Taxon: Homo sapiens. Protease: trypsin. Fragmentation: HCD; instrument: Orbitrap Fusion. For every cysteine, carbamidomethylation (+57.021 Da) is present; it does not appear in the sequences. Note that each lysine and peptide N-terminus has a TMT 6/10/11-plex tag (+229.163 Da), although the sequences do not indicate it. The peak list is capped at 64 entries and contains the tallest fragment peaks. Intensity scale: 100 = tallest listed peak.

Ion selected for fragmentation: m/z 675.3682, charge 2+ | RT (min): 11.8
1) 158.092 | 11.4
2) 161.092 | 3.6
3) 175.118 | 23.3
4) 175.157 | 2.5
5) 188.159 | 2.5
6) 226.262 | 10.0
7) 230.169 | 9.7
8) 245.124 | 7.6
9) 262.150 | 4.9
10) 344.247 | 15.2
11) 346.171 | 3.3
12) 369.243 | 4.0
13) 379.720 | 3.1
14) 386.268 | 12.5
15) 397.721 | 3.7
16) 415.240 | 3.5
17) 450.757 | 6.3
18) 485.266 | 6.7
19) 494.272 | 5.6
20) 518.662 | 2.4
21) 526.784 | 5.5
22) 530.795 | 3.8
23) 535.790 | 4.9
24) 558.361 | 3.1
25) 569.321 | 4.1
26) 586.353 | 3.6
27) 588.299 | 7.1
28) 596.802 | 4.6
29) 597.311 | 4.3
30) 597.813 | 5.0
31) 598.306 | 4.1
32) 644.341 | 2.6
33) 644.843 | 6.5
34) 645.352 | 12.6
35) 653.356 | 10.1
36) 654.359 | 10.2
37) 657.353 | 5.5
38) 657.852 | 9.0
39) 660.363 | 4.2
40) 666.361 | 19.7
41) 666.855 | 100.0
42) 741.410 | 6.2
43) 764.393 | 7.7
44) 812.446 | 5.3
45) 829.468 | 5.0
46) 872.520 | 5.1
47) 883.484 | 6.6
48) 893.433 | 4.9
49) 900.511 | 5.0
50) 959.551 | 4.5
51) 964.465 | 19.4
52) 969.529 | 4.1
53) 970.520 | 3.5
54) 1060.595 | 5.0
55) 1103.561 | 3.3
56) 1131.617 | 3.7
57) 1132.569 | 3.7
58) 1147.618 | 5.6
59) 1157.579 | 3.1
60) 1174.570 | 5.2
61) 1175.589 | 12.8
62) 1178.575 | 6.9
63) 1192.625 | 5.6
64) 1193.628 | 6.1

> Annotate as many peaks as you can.
ion	m/z
y1+	175.118
y2+	262.150
y8+	764.393
y9+	893.433
y10+	964.465
b1+	386.268
b3+	586.353
b5++	379.720
b6+	829.468
b6++	415.240
b7+	900.511
b7++	450.757
b8++	494.272
y1-NH3+	158.092
y2-NH3+	245.124
y3-NH3+	346.171
b3-NH3+	569.321
b5-NH3+	741.410
b6-NH3+	812.446
b7-NH3+	883.484
b8-H2O+	969.529
b8-NH3+	970.520
b8-H2O++	485.266
b9-H2O++	535.790
a3+	558.361
precursor-H2O++	666.361
precursor-NH3++	666.855
tag ion	230.169

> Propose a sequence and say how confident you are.
RAEATAASTSR, 0.99

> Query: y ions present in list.
y1, y2, y8, y9 and y10.

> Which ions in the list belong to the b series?
b1, b3, b5, b6, b7 and b8.

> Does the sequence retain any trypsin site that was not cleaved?
1 altogether: after R1.